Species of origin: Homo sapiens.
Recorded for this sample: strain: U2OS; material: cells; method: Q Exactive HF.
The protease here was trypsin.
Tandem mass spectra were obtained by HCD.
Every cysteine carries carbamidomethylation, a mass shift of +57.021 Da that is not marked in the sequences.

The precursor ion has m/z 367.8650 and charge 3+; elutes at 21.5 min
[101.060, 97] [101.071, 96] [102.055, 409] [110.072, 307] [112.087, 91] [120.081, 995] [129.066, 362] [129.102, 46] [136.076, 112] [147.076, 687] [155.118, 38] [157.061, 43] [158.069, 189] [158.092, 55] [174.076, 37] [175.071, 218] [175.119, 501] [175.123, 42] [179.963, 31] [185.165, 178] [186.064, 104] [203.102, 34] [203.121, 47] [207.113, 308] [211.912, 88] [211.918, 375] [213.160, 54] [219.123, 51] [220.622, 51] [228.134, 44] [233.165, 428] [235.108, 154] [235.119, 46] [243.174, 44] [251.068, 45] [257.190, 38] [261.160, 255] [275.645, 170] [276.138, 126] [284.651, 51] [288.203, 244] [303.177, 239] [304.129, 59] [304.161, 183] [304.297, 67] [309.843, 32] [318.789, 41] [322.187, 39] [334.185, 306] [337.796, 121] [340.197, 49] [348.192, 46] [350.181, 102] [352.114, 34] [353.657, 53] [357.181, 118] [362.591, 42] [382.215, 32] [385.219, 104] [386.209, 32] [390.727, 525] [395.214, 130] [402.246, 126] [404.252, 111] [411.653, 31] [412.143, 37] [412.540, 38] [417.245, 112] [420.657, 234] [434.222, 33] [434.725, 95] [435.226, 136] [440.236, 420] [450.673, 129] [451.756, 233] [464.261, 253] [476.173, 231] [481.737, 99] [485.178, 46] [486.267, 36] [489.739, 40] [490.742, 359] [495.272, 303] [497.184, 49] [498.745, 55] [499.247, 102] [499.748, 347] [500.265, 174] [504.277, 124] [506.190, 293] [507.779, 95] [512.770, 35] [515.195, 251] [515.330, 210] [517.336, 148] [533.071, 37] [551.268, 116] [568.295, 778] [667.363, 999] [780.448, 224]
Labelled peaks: 175.119 -> y1, 303.177 -> y2, 440.236 -> y3, 220.622 -> y3^2, 568.295 -> y4, 284.651 -> y4^2, 667.363 -> y5, 334.185 -> y5^2, 780.448 -> y6, 390.727 -> y6^2, 464.261 -> y7^2, 309.843 -> y7^3, 507.779 -> y8^2, 175.071 -> b2, 435.226 -> b4, 158.092 -> y1-17, 551.268 -> y4-17, 276.138 -> y4-17^2, 382.215 -> y6-17^2, 157.061 -> b2-18, 304.129 -> b3-18, 147.076 -> a2, 185.165 -> internal LV-28, 207.113 -> internal SF-28, 213.160 -> internal LV, 228.134 -> internal VQ, 233.165 -> internal FL-28, 235.108 -> internal SF, 261.160 -> internal FL, 348.192 -> internal SFL, 101.071 -> immonium Q, 110.072 -> immonium H, 112.087 -> immonium R-17, 120.081 -> immonium F
Putative peptide: SSFLVQHQR
Chance of being right: 0.99
Formula: C48H76N16O14 | Precursor mass error: +0.4 ppm | Explained intensity: 53% | Backbone bonds with an ion: 8 of 8 | Measured neutral mass: 1100.573 Da | Order taken from the database: none